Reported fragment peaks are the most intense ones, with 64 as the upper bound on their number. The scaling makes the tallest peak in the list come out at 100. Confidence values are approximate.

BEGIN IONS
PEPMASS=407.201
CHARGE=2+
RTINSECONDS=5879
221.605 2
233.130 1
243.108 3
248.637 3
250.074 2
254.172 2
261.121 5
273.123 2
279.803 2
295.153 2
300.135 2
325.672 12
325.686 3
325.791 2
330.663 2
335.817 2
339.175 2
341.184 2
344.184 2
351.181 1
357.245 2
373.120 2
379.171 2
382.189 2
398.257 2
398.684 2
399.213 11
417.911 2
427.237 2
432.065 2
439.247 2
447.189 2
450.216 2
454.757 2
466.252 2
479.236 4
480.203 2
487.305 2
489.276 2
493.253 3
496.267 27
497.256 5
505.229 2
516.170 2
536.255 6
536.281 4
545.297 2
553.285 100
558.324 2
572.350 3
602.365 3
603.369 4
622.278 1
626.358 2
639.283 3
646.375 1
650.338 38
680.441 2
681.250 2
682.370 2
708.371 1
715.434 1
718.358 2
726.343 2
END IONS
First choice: YPGPSHR
Confidence: 0.90
Modifications: none
Formula: C36H52N12O10
Theoretical neutral mass: 812.3929 Da
Share of listed intensity explained: 70%
Bonds covered: 5 of 6
Neutral mass: 812.387 Da
Interpreted peaks: 553.285: y5, 650.338: y6, 496.267: y4, 325.672: y6++, 399.213: y3, 536.255: y5-NH3, 261.121: b2, 479.236: y4-NH3, 248.637: y4++, 639.283: b6, 243.108: b2-H2O, 379.171: int(GPSH), 300.135: b3-H2O, 295.153: y2-NH3, 398.684: precursor-NH3++, 382.189: y3-NH3, 233.130: a2

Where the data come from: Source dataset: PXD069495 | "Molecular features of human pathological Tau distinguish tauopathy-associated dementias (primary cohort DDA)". The specimen is from Homo sapiens. Experimental condition: material: cerebral cortex; clinical group: chronic traumatic encephalopathy; extract: sarkosyl-insoluble fraction. Protein digestion was performed with trypsin. Measured on timsTOF Pro.